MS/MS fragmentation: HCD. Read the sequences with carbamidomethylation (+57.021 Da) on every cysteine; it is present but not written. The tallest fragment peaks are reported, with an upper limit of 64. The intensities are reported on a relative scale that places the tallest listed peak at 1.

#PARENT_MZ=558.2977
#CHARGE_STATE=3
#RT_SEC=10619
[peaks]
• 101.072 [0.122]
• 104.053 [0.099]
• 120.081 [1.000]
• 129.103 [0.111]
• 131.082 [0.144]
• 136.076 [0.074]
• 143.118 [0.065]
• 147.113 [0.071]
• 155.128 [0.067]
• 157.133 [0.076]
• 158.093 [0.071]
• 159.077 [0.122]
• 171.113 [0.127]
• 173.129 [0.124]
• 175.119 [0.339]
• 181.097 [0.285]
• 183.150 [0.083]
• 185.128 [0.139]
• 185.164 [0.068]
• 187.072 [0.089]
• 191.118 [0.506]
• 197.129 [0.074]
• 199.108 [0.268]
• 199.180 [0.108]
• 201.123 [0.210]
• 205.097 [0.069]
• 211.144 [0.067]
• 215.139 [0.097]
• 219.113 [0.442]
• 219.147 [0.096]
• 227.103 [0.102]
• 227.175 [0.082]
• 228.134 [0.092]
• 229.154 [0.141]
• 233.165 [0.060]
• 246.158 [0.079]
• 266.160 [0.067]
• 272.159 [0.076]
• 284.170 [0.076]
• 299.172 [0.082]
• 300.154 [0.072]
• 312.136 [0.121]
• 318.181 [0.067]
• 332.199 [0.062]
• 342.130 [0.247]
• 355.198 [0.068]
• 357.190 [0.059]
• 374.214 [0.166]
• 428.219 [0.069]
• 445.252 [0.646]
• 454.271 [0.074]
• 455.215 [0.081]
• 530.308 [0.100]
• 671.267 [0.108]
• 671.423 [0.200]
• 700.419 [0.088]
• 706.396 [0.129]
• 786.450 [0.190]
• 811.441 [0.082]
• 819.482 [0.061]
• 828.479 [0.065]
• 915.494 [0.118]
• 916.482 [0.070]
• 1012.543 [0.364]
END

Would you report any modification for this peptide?
No, none to report.

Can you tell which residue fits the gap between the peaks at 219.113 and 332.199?
Subtraction gives 113.086, which matches the residue mass of leucine or isoleucine (L/I) (113.084).

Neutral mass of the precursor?
The expression (m/z − 1.00728) × 3 evaluates to 1671.871 Da.

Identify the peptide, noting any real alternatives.
#1 AFLPTMPEDLLAQAR, 0.99

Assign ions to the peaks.
101.072 -> Imm-Q | 104.053 -> Imm-M | 120.081 -> Imm-F | 157.133 -> int. LA-CO | 158.093 -> y1-NH3+ | 171.113 -> int. PT-CO | 175.119 -> y1+ | 181.097 -> int. PT-H2O | 183.150 -> int. LP-CO | 185.128 -> int. LA | 191.118 -> a2+ | 199.108 -> int. PT | 199.180 -> int. LL-CO | 211.144 -> int. LP | 219.113 -> b2+ | 227.103 -> int. PE | 227.175 -> int. LL | 246.158 -> y2+ | 332.199 -> b3+ | 342.130 -> int. PED | 357.190 -> y3-NH3+ | 374.214 -> y3+ | 445.252 -> y4+ | 455.215 -> int. PEDL | 671.267 -> int. PTMPED | 671.423 -> y6+ | 786.450 -> y7+ | 915.494 -> y8+ | 1012.543 -> y9+

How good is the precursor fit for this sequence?
The error is +3.5 ppm, given a calculated m/z of 558.2958.

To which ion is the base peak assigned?
You are looking at Imm-F at m/z 120.081, which corresponds to the immonium ion of phenylalanine.

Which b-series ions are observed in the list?
b2 and b3.

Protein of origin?
E3 ubiquitin-protein ligase RNF213 (RNF213, Q63HN8), residues 4478 to 4492.